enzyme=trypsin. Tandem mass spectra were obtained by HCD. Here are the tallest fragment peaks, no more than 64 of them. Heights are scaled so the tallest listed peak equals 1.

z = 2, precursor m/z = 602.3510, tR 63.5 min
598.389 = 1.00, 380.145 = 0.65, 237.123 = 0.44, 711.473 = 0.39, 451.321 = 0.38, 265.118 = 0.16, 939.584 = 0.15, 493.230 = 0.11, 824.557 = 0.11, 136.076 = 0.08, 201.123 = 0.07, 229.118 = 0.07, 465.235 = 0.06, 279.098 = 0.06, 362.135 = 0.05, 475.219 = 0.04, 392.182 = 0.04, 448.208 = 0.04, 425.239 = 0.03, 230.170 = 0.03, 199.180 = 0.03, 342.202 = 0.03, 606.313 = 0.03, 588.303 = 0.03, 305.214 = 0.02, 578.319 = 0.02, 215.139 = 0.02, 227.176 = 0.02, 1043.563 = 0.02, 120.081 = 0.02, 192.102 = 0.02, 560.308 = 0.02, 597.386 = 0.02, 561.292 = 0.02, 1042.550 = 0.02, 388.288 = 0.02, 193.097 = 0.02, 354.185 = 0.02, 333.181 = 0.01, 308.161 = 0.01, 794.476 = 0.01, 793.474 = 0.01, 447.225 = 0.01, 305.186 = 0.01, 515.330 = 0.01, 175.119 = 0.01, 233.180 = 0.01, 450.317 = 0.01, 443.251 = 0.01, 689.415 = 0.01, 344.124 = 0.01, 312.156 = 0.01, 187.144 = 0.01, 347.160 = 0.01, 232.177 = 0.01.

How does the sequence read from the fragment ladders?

With a charge of 2+, the precursor at m/z 602.3510 amounts to 1202.687 Da as a neutral molecule.

Start at 19.018 (water plus a proton) and follow the y series from the C-terminus:
y1 451.321: +432.303 = K(+304.21)
y2 598.389: +147.068 = F
y3 711.473: +113.084 = L/I
y4 824.557: +113.084 = L/I
y5 939.584: +115.027 = D
Last y ion to MH+: 264.11 = a gap that may be T + Y (this step gives no order)

From the N-terminus, the b series, with one proton (1.007) as its origin:
b2 265.118: +264.111 = a gap that may be T + Y (this step gives no order)
b3 380.145: +115.027 = D
b4 493.230: +113.085 = L/I
b5 606.313: +113.083 = L/I
Subtracting water and the last b ion from MH+: 579.37 = a gap that may be F + K(+304.21) (this step gives no order)

From these steps alone: [gap 264.111]DLLFK[TMTpro]. Any L could be I.

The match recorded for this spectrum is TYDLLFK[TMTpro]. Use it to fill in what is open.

264.111 Da is TY, whose residues add up to 264.111.
Its calculated mass is 1202.687 Da, and the precursor gives 1202.687.

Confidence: firm
Interpreted peaks:
598.39 y2
380.15 b3
237.12 a2
711.47 y3
451.32 y1
265.12 b2
939.58 y5
493.23 b4
824.56 y4
136.08 Imm-Y
201.12 int(DL-CO)
229.12 int(DL)
465.24 a4
279.10 int(YD)
362.14 b3-H2O
475.22 b4-H2O
392.18 int(YDL)
199.18 int(LL-CO)
342.20 int(DLL)
606.31 b5
588.30 b5-H2O
305.21 whole tag
578.32 a5
227.18 int(LL)
120.08 Imm-F